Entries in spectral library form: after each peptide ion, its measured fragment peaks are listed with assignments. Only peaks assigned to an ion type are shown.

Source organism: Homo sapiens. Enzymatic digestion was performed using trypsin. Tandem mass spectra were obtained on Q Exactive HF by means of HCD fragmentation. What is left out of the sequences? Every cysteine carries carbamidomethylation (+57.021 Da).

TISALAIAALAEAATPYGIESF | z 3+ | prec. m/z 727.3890
166.086	76	y1
187.144	100	a2
215.140	37	b2
235.108	6	y2-18
253.119	58	y2
256.165	12	internal ALA
272.125	5	internal AEA
272.161	8	internal ISA
284.162	7	b3-18
302.172	6	b3
318.145	36	internal PYG
327.203	8	internal AIAA
343.198	11	internal SALA
355.200	17	b4-18
364.150	9	y3-18
373.206	11	b4
382.161	7	y3
385.207	5	internal ALAE
387.188	5	internal GIES
419.191	6	internal TPYG
431.229	16	internal PYGI
468.282	8	b5-18
486.285	8	b5
539.322	26	b6-18
557.332	17	b6
560.273	23	internal PYGIE
647.304	10	internal PYGIES
652.395	10	b7-18
670.409	8	b7
723.430	11	b8-18
741.446	12	b8
907.570	6	b10-18
913.431	10	y8
914.430	10	y8 M+1
925.571	5	b10
Certainty: very strong